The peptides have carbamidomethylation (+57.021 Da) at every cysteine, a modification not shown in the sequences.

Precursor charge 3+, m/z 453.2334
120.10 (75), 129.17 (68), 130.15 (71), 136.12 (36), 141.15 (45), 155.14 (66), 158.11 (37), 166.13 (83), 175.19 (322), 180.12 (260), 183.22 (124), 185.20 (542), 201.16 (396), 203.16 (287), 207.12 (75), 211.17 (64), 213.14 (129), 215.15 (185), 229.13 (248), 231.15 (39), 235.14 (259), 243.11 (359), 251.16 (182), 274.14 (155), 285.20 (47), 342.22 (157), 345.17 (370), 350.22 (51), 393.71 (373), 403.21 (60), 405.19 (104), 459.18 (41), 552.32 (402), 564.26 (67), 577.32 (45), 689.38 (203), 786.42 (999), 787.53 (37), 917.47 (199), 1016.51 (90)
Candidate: VLEVMPHFTER (prob. 99%)
Mods: none | Monoisotopic mass: 1356.6860 Da | Share of listed intensity explained: 60% | Cleavages seen: 8 of 10 | Source protein: AP-2 complex subunit alpha (AB1Y20_018415, A0AB34JRK4) | Location: 586-596 | Residues the ladder does not order: V1-L2, T9-E10
Annotation:
120.10,imm(F)
158.11,y(1)-NH3
175.19,y(1)
185.20,a(2)
203.16,y(3)²⁺
213.14,b(2)
342.22,b(3)
345.17,y(5)²⁺
393.71,y(6)²⁺
405.19,y(3)
459.18,y(7)²⁺
552.32,y(4)
564.26,y(9)-H2O²⁺
689.38,y(5)
786.42,y(6)
787.53,y(6) isotope
917.47,y(7)
1016.51,y(8)

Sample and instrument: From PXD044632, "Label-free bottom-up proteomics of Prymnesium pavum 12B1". Sample organism: Prymnesium parvum. Experimental condition: strain: 12B1; material: lyophilized cell pellet; extract: tryptic peptides (urea/SDS lysate). Enzyme: trypsin. Note that the data were acquired on Orbitrap Fusion with HCD fragmentation. Fragment m/z values are accurate only to about 0.5.